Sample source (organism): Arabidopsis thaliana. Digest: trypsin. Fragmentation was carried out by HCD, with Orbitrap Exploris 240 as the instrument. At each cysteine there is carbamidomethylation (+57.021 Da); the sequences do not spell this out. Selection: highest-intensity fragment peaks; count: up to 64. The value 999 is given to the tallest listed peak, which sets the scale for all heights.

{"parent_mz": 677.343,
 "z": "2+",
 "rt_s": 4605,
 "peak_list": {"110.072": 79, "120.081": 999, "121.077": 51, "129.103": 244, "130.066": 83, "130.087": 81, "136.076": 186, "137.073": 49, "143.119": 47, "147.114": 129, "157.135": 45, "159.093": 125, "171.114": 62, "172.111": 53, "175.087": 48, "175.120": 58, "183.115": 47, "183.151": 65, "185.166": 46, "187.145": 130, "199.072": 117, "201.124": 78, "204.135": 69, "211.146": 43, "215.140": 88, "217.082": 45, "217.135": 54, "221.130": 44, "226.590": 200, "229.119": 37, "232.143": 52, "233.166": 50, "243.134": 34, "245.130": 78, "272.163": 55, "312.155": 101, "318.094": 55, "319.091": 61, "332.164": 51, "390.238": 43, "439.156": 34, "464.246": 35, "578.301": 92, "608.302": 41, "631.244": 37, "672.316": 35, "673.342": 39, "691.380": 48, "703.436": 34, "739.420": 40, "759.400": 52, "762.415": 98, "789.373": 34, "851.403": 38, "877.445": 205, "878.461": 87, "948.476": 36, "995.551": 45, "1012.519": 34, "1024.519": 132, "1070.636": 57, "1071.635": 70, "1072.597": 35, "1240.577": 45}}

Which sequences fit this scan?
ESLFDAINSVMK 99%

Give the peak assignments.
immonium F 120.08; y1-18 129.10; y8 877.45; y9 1024.52; y1 147.11; b2-18 199.07; b3-18 312.16; y7 762.42; y5 578.30; y1-17 130.09; y6 691.38; b2 217.08; y4 464.25

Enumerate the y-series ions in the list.
y1, y4, y5, y6, y7, y8 and y9.